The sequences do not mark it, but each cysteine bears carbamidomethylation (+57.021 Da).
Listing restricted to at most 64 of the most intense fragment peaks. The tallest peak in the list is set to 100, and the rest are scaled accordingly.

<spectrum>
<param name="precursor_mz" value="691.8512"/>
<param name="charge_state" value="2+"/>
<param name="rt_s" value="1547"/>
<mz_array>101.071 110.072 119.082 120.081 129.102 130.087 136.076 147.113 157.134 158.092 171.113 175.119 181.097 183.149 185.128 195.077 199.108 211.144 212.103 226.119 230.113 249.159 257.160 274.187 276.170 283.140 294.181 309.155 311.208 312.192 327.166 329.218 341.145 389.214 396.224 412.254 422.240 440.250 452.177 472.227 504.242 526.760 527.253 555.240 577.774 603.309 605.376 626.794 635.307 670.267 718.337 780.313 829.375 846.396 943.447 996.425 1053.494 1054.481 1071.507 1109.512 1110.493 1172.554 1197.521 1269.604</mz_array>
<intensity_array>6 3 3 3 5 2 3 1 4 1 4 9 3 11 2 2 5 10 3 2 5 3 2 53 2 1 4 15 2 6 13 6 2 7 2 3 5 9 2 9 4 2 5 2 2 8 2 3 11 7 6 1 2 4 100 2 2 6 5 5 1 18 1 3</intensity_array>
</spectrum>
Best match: LPTQPQDVDDVR, probability 99%
Formula: C58H95N17O22
Theoretical neutral mass: 1381.6838 Da
Intensity explained: 87%
Bond coverage: 11 of 11
Neutral mass: 1381.688 Da
Peak identities:
ion	m/z
y1 +R	175.12
y2 +V	274.19
y3 +D	389.21
y4 +D	504.24
y5 +V	603.31
y6 +D	718.34
y7 +Q	846.40
y8 +P	943.45
y8(2+)	472.23
y9 +Q	1071.51
y10 +T	1172.55
y11 +P	1269.60
y11(2+)	635.31
b2 +LP	211.14
b3 +T	312.19
b4 +Q	440.25
b10	1109.51
y1-17	158.09
y2-17	257.16
y7-17	829.38
y9-18	1053.49
y9-17	1054.48
y9-18(2+)	527.25
y10-18(2+)	577.77
y11-17(2+)	626.79
b3-18	294.18
b4-18	422.24
a2	183.15
a4	412.25
PT-28 internal	171.11
PT-18 internal	181.10
PT internal	199.11
TQ-18 internal	212.10
QP internal	226.12
TQ internal	230.11
PTQ-18 internal	309.16
PTQ internal	327.17
PQD internal	341.15
PQDVD internal	555.24
PQDVDD internal	670.27
Imm-Q	101.07

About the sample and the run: Proteolysis was carried out with trypsin. Data acquired on Q Exactive HF-X.